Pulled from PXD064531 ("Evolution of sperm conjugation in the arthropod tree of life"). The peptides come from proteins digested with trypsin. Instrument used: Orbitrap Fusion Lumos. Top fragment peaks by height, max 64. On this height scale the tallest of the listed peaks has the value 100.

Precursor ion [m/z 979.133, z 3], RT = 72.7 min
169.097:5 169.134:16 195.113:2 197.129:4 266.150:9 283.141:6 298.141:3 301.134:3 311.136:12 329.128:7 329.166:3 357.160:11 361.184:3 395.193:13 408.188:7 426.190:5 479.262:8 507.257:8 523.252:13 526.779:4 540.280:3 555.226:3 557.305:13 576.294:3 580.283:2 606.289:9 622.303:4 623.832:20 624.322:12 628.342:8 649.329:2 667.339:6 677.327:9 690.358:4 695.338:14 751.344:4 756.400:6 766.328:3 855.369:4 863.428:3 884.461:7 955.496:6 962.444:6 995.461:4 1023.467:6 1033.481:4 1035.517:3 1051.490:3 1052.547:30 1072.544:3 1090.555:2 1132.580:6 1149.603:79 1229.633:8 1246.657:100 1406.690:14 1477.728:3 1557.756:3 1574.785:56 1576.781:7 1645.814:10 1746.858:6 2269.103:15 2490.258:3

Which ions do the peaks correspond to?
361.18,y3 +GER
557.31,y5 +PV
628.34,y6 +A
756.40,y7 +Q
884.46,y8 +Q
955.50,y9 +A
1052.55,y10 +P
526.78,y10++
1149.60,y11 +P
1246.66,y12 +P
623.83,y12++
1406.69,y13 +C[Carbamidomethyl]
1477.73,y14 +A
1574.79,y15 +P
1645.81,y16 +A
1746.86,y17 +T
2269.10,y22
311.14,b4
408.19,b5 +P
507.26,b6 +V
540.28,y5-NH3
1035.52,y10-NH3
1132.58,y11-NH3
1229.63,y12-NH3
695.34,y13-NH3++
1557.76,y15-NH3
283.14,a4
479.26,a6
169.10,int AP
169.13,int PV-CO
195.11,int PP
197.13,int PV
266.15,int PPA
298.14,int PAE
329.13,int PAC[Carbamidomethyl]
357.16,int PVC[Carbamidomethyl]
395.19,int PPAE
523.25,int PPAEQ
622.30,int PVC[Carbamidomethyl]PPA

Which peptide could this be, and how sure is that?
[Gln->pyro-Glu]-QGAAPVC[Carbamidomethyl]PPAEQTAPAC[Carbamidomethyl]PPPAQQAPVGER
Conf.: 99%

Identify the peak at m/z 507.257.
At m/z 507.257: b6, corresponding to the first 6 residues (QGAAPV), charge 1+.

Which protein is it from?
Uncharacterized protein (g.33585, A0A1B6ERD3, Cuerna arida), residues 313 to 341.

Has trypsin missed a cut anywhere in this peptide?
Zero missed sites.